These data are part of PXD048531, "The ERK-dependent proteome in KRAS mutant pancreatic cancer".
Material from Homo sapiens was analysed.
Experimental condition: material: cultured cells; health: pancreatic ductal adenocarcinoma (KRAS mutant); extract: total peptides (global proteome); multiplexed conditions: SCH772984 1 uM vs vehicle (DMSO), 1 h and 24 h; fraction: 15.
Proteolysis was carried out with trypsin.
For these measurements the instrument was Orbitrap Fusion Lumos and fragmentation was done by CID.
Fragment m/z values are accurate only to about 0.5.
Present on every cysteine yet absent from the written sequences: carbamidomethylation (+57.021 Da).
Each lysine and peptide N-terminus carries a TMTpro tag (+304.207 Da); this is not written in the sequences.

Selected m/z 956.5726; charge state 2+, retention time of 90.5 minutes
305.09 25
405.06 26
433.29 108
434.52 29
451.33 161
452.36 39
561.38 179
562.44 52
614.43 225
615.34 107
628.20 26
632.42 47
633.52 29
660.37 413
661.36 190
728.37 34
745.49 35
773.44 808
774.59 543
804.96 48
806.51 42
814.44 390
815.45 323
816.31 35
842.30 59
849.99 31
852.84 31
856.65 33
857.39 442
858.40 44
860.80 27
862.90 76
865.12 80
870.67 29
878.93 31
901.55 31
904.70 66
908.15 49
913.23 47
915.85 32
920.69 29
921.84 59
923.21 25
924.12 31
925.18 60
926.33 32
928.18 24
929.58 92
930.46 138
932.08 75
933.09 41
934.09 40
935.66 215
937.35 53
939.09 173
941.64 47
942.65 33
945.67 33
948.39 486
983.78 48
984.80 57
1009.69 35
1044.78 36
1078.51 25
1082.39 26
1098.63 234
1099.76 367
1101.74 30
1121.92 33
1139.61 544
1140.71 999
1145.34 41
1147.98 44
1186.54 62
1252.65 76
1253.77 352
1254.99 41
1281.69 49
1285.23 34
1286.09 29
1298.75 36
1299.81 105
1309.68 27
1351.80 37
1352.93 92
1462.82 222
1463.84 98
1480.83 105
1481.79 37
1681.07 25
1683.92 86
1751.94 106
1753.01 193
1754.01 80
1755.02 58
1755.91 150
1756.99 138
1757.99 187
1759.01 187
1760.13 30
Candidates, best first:
#1 QQVLPLDSIYK, probability 99%
PTMs: only the fixed ones
Elemental formula: C76[13C]14H148N16[15N]4O24
Calculated mass: 1911.1326 Da
Precursor error: -1.0 ppm
Bond coverage: 8 of 10
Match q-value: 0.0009
Source protein: Structural maintenance of chromosomes flexible hinge domain-containing protein 1 (SMCHD1, A6NHR9)
Protein positions: 1771-1781
Species: Homo sapiens
Order not fixed by the main ion series: P5-L6, S8-I9
Ion assignments: {"773.44": "b4+", "1139.61": "y7+", "948.39": "prec-NH3++", "660.37": "b3+", "814.44": "y4+", "1098.63": "b7+", "614.43": "y2+", "1462.82": "y10-NH3+", "661.36": "b3+ isotope", "561.38": "b2+", "451.33": "y1+", "433.29": "b1+", "615.34": "y2+ isotope", "1463.84": "y10-NH3+ isotope", "929.58": "y5+", "1252.65": "y8+", "562.44": "b2+ isotope", "1281.69": "b9-NH3+", "632.42": "a3+", "452.36": "y1+ isotope", "1351.80": "y9+", "1298.75": "b9+", "745.49": "a4+"}